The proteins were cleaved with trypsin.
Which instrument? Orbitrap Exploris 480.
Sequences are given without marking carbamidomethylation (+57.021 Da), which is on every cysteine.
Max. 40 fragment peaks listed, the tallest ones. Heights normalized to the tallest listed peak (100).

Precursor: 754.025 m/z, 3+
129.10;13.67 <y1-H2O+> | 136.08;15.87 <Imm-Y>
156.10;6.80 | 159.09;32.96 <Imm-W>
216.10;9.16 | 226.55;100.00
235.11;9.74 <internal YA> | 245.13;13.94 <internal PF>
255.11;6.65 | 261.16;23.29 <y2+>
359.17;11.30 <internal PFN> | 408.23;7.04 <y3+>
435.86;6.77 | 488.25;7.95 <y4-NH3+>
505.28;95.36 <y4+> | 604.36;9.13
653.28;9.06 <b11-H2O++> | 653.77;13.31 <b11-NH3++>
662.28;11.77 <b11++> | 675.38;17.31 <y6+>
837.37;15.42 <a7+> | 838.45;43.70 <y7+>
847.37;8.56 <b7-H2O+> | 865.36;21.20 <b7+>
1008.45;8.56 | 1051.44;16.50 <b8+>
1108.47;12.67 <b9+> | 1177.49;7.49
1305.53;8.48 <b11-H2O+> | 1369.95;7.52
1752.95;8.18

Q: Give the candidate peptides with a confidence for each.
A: AFRDNCTWGNTVYAVPFNK
Confidence: 99%
Close rivals: none found